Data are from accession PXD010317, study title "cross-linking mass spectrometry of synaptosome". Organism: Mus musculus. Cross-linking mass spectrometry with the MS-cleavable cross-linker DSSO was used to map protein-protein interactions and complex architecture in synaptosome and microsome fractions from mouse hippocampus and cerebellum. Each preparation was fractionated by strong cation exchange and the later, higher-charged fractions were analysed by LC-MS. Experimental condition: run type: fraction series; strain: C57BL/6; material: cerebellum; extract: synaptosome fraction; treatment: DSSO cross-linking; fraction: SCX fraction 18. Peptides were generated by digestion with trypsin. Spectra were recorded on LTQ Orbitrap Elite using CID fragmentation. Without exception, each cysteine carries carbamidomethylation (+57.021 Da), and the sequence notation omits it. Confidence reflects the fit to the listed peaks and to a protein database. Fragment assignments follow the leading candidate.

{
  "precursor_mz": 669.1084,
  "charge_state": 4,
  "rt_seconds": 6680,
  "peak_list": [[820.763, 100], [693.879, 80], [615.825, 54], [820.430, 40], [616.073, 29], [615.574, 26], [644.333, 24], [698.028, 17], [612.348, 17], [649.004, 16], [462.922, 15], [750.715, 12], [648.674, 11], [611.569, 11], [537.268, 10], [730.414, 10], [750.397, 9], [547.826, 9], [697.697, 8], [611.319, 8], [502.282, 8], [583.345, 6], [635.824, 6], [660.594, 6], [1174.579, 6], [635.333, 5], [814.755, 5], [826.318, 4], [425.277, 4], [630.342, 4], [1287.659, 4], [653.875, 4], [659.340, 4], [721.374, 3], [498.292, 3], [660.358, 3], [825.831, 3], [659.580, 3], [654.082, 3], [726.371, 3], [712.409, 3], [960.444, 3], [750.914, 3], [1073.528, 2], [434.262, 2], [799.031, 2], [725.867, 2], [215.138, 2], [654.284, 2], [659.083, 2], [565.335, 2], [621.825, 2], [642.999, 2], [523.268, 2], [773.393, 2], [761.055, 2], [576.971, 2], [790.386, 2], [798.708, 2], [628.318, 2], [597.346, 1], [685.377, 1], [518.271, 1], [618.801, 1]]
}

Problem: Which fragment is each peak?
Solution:
434.262: y_7^2
498.292: y_8^2
547.826: y_9^2
612.348: y_10^2
693.879: y_11^2
462.922: y_11^3
576.971: y_14^3
648.674: y_16^3
697.697: y_17^3
721.374: y_18^3
820.430: y_21^3
615.574: y_21^4
215.138: b_2
425.277: b_4
583.345: b_6
730.414: b_7
1174.579: b_11
1287.659: b_12
565.335: b_6-H2O
712.409: b_7-H2O
615.825: y_21^4 13C
616.073: y_21^4 13C2
649.004: y_16^3 13C
698.028: y_17^3 13C
820.763: y_21^3 13C

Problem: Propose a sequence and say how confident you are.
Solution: LTPISAFSQDNIYEVQPPRVDRK
Match confidence: 99%